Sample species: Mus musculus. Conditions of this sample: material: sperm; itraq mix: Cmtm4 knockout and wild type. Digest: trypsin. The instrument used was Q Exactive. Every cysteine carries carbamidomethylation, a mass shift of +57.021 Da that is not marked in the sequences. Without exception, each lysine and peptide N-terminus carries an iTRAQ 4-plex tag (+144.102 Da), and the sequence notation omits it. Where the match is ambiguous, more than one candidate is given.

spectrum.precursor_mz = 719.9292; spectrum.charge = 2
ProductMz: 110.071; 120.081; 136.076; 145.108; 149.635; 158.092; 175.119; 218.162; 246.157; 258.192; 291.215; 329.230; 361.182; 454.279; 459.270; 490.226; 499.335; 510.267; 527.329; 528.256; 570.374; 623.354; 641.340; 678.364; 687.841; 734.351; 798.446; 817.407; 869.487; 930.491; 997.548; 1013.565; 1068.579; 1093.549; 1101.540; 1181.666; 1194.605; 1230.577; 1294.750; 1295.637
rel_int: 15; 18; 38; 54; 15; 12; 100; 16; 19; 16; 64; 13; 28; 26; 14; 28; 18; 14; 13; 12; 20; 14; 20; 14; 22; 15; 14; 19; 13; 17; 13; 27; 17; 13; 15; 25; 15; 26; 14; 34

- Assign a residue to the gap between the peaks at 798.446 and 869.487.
  The spacing of 71.041 matches alanine (A), whose residue mass is 71.037.

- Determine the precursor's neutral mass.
  By the relation M = (m/z − 1.00728) × 2, M is 1437.844 Da.

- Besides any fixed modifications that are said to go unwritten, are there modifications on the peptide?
  Modifications to report: none.

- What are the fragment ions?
  175.119	y1
527.329	y5
798.446	y8
869.487	y9
997.548	y10
1068.579	y11
1181.666	y12
258.192	b1
570.374	b4
158.092	y1-NH3
145.108	tag ion

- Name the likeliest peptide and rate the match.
  ILAQAAAEGVPVR
Estimated confidence: very high

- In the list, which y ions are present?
  y1, y5, y8, y9, y10, y11 and y12.

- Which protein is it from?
  Protein YIF1B (Yif1b, Q9CX30), residues 268 to 280.

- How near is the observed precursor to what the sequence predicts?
  Against the calculated m/z of 719.9286, the error is +0.9 ppm.

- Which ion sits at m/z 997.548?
  The annotation at m/z 997.548 is y10, which stands for the last 10 residues (QAAAEGVPVR), charge 1+.